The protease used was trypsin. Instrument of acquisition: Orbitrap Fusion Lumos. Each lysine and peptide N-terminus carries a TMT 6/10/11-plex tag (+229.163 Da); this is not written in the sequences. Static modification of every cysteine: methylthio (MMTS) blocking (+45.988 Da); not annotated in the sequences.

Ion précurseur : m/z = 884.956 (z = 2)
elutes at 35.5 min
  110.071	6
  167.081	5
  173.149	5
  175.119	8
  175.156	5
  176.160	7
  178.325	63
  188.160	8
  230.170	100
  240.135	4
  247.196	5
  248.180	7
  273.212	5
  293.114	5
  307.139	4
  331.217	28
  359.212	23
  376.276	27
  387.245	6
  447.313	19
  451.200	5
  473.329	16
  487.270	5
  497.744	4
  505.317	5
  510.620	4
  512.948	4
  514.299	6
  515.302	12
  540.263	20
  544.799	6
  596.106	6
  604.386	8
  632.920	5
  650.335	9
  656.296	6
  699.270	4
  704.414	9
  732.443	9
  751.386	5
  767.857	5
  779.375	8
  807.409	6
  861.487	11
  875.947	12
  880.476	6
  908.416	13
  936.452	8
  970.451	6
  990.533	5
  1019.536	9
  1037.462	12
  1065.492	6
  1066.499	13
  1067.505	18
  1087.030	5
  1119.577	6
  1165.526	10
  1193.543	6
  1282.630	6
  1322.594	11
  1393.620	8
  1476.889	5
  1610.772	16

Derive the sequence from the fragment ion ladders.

Precursor m/z 884.956 at 2+ works out to 1767.897 Da neutral mass.

y-ion series, C-terminus onward, starting at 19.018 (water plus a proton):
y1 376.276: +357.258 = K(+229.16)
y3 604.386: +228.110 = possibly D + L/I, or E + V, or M + P
y4 732.443: +128.057 = Q
y5 861.487: +129.044 = E
y6 990.533: +129.046 = E
y7 1119.577: +129.044 = E
y8 1282.630: +163.053 = Y
Delta mass, final y ion to intact peptide (MH+): 486.27 = possibly A + W, or E + Q, after taking off the terminal +229.16

b ladder, starting at 1.007 for a proton, read from the N-terminus:
b1 359.212: +358.205 = E with the terminal +229.16
b2 487.270: +128.058 = Q
b3 650.335: +163.065 = Y
b4 779.375: +129.040 = E
b5 908.416: +129.041 = E
b6 1037.462: +129.046 = E
b7 1165.526: +128.064 = Q
b9 1393.620: +228.094 = possibly D + L/I, or E + V, or M + P, or N + N
The whole peptide (MH+ - H2O) lies 357.27 above the last b ion, matching K(+229.16)

That gives EQYEEEQ<gap 228.094>K; these steps do not settle the rest.

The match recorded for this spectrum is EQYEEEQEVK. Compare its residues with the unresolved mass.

228.094 Da is EV, whose residues add up to 228.111.
Whole peptide: calculated 1767.893 Da, measured 1767.897.

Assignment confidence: 0.98
Peak annotations: {"376.276": "y1+", "604.386": "y3+", "732.443": "y4+", "861.487": "y5+", "990.533": "y6+", "1119.577": "y7+", "1282.630": "y8+", "359.212": "b1+", "487.270": "b2+", "650.335": "b3+", "779.375": "b4+", "908.416": "b5+", "1037.462": "b6+", "1165.526": "b7+", "1393.620": "b9+", "331.217": "a1+", "751.386": "a4+", "875.947": "parent-H2O++", "230.170": "whole tag"}